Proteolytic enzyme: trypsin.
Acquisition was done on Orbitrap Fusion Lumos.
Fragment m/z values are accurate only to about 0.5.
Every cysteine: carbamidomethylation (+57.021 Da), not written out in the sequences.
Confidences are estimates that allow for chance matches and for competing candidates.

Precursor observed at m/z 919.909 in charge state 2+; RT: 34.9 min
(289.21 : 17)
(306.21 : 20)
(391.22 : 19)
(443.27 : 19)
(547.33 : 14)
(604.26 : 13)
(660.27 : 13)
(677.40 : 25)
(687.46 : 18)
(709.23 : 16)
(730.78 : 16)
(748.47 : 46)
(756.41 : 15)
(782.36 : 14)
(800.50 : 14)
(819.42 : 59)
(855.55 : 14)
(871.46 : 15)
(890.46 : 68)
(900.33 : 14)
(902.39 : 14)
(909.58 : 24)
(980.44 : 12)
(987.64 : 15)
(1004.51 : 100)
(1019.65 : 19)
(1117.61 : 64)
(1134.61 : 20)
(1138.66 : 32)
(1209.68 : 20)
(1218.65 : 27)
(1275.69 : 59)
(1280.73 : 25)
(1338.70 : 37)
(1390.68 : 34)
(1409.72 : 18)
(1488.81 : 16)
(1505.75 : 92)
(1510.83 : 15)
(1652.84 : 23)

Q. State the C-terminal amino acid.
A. Arginine (R).

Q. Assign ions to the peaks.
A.
677.40	y5
748.47	y6 +A
819.42	y7 +A
890.46	y8 +A
1004.51	y9 +N
1117.61	y10 +L
1218.65	y11 +T
1275.69	y12 +G
1390.68	y13 +D
1505.75	y14 +D
1652.84	y15 +F
660.27	y5-NH3
604.26	b5-NH3
306.21	a2
1134.61	a11

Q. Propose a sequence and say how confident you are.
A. WFDDGTLNAAANCIDR, near certain